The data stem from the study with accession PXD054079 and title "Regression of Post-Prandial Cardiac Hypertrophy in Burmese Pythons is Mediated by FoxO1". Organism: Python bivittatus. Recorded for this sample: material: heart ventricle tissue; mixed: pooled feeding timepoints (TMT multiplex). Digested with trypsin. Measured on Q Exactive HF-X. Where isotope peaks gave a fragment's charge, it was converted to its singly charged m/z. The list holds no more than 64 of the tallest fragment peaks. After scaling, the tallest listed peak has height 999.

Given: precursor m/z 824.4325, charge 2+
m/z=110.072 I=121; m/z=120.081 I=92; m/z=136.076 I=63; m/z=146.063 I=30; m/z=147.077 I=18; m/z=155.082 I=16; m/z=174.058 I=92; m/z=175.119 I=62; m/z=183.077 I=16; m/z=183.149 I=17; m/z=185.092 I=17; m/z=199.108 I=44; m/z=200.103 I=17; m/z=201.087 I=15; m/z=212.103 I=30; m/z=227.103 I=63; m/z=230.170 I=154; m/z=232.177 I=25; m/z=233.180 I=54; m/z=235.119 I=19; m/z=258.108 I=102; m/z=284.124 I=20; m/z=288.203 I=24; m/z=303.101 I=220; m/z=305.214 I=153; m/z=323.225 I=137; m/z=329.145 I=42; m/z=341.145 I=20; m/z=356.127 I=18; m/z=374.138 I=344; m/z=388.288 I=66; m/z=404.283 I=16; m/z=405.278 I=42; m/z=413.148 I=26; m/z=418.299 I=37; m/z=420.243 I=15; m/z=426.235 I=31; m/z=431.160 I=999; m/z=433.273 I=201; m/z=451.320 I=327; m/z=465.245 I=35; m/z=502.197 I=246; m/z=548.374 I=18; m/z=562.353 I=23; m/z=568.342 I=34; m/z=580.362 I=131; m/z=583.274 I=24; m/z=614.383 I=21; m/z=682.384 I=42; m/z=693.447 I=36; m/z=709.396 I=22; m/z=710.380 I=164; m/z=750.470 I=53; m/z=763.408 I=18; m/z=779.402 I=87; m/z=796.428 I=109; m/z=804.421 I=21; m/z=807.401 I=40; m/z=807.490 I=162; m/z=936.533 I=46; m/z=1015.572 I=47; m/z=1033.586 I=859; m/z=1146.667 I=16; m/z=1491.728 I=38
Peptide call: [Acetyl]-MEAGAIPEGGLEK[TMTpro] [high]
Modifications: acetylation on the N-terminus and a TMTpro tag on K13 | Formula: C65[13C]7H119N15[15N]2O24S | Calculated monoisotopic mass: 1646.8510 Da | Matched intensity: 69% | Bonds covered: 12 of 12 | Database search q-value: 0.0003 | Organism: Python bivittatus | Precursor neutral mass: 1646.850 Da | Stretches of unproven order: none
Annotation:
m/z=110.072 I=121 ann=?; m/z=120.081 I=92 ann=?; m/z=136.076 I=63 ann=?; m/z=146.063 I=30 ann=a(1)+; m/z=147.077 I=18 ann=?; m/z=155.082 I=16 ann=?; m/z=174.058 I=92 ann=b(1)+; m/z=175.119 I=62 ann=?; m/z=183.077 I=16 ann=internal EA-H2O; m/z=183.149 I=17 ann=?; m/z=185.092 I=17 ann=?; m/z=199.108 I=44 ann=internal PE-CO; m/z=200.103 I=17 ann=internal AGA; m/z=201.087 I=15 ann=internal EA; m/z=212.103 I=30 ann=?; m/z=227.103 I=63 ann=internal PE; m/z=230.170 I=154 ann=?; m/z=232.177 I=25 ann=?; m/z=233.180 I=54 ann=?; m/z=235.119 I=19 ann=?; m/z=258.108 I=102 ann=internal EAG; m/z=284.124 I=20 ann=internal PEG; m/z=288.203 I=24 ann=?; m/z=303.101 I=220 ann=b(2)+; m/z=305.214 I=153 ann=tag ion; m/z=323.225 I=137 ann=?; m/z=329.145 I=42 ann=internal EAGA; m/z=341.145 I=20 ann=internal PEGG; m/z=356.127 I=18 ann=b(3)-H2O+; m/z=374.138 I=344 ann=b(3)+; m/z=388.288 I=66 ann=?; m/z=404.283 I=16 ann=?; m/z=405.278 I=42 ann=?; m/z=413.148 I=26 ann=b(4)-H2O+; m/z=418.299 I=37 ann=?; m/z=420.243 I=15 ann=?; m/z=426.235 I=31 ann=?; m/z=431.160 I=999 ann=b(4)+; m/z=433.273 I=201 ann=?; m/z=451.320 I=327 ann=y(1)+; m/z=465.245 I=35 ann=?; m/z=502.197 I=246 ann=b(5)+; m/z=548.374 I=18 ann=?; m/z=562.353 I=23 ann=y(2)-H2O+; m/z=568.342 I=34 ann=?; m/z=580.362 I=131 ann=y(2)+; m/z=583.274 I=24 ann=internal PEGGLE; m/z=614.383 I=21 ann=?; m/z=682.384 I=42 ann=?; m/z=693.447 I=36 ann=y(3)+; m/z=709.396 I=22 ann=?; m/z=710.380 I=164 ann=?; m/z=750.470 I=53 ann=y(4)+; m/z=763.408 I=18 ann=?; m/z=779.402 I=87 ann=?; m/z=796.428 I=109 ann=?; m/z=804.421 I=21 ann=?; m/z=807.401 I=40 ann=?; m/z=807.490 I=162 ann=y(5)+; m/z=936.533 I=46 ann=y(6)+; m/z=1015.572 I=47 ann=y(7)-H2O+; m/z=1033.586 I=859 ann=y(7)+; m/z=1146.667 I=16 ann=y(8)+; m/z=1491.728 I=38 ann=?